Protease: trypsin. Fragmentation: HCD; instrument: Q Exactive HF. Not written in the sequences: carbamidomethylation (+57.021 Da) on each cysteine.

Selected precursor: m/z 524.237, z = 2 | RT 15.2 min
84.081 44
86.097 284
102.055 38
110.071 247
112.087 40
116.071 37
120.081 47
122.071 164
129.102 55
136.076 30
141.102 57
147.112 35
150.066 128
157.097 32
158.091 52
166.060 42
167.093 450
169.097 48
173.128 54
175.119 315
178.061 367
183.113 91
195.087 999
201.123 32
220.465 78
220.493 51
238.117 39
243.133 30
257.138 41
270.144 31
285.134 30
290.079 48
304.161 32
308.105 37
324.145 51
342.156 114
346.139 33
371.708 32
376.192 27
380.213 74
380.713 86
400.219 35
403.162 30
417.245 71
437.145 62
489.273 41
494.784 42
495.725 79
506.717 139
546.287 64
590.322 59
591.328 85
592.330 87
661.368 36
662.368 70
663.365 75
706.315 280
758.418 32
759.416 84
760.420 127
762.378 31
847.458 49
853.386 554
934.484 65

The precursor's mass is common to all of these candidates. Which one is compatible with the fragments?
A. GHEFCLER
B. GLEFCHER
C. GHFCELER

GHFCELER, listed as C. Matched b and y ion counts: 6 for A, 3 for B and 9 for C.

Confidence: 99%
Labelled peaks: 86.10 immonium L/I, 102.06 immonium E, 110.07 immonium H, 112.09 immonium R-NH3, 120.08 immonium F, 158.09 y1-NH3, 167.09 a2, 175.12 y1, 195.09 b2, 243.13 int. EL, 257.14 int. HF-CO, 285.13 int. HF, 290.08 int. CE, 304.16 y2, 308.11 int. FC, 324.15 b3-H2O, 342.16 b3, 400.22 y3-NH3, 403.16 int. CEL, 417.25 y3, 437.15 int. FCE, 495.73 y7^2+, 546.29 y4, 706.32 y5, 853.39 y6